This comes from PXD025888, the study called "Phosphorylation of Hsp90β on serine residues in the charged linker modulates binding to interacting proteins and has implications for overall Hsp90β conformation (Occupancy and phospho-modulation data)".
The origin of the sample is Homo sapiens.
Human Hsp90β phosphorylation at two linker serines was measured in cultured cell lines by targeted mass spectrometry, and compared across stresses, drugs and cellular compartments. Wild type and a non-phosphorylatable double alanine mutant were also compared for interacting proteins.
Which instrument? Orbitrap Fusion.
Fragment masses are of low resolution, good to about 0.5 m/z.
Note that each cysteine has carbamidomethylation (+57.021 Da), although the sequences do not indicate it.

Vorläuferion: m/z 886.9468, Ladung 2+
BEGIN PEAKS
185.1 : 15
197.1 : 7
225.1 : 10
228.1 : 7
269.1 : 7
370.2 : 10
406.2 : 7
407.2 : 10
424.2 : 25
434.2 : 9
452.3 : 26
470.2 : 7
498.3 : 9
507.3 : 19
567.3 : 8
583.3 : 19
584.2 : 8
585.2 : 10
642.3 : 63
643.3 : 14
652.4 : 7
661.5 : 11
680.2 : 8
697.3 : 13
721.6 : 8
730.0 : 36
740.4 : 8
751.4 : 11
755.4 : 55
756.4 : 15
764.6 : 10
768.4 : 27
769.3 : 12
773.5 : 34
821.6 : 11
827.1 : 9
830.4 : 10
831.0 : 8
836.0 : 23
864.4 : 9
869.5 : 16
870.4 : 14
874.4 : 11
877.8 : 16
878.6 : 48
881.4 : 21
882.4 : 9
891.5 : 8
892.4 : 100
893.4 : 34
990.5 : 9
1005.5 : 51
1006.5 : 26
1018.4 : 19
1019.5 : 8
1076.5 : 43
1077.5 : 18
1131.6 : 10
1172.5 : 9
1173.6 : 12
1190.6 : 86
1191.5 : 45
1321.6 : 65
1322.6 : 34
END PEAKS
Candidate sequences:
1. LNSHMNALHLGSQANR(+10.01) (prob. 99%)
Modifications: a heavy SILAC label on R16 | Theoretical neutral mass: 1771.8776 Da | Precursor mass error: +0.8 ppm | Bond coverage: 14 of 15 | Observed mass: 1771.879 Da | Stretches of unproven order: A14-N15
Annotation:
- y(1), 185.1
- y(3), 370.2
- y(4), 498.3
- y(5), 585.2
- y(6), 642.3
- y(7), 755.4
- y(8), 892.4
- y(9), 1005.5
- y(10), 1076.5
- y(11), 1190.6
- y(12), 1321.6
- y(12)++, 661.5
- y(13)++, 730.0
- y(14)++, 773.5
- y(15)++, 830.4
- b(2), 228.1
- b(4), 452.3
- b(5), 583.3
- b(6), 697.3
- b(7), 768.4
- b(8), 881.4
- b(9), 1018.4
- b(10), 1131.6
- y(5)-H2O, 567.3
- y(11)-NH3, 1173.6
- y(12)-H2O++, 652.4
- b(4)-H2O, 434.2
- b(6)-NH3, 680.2
- b(7)-NH3, 751.4
- b(8)-NH3, 864.4
- a(4), 424.2
- a(7), 740.4
- a(9), 990.5
- prec-H2O++, 877.8
- b(5) iso1, 584.2
- y(6) iso1, 643.3
- y(7) iso1, 756.4
- b(7) iso1, 769.3
- b(8) iso1, 882.4
- y(8) iso1, 893.4
- y(9) iso1, 1006.5
- b(9) iso1, 1019.5
- y(10) iso1, 1077.5
- y(11) iso1, 1191.5
- y(12) iso1, 1322.6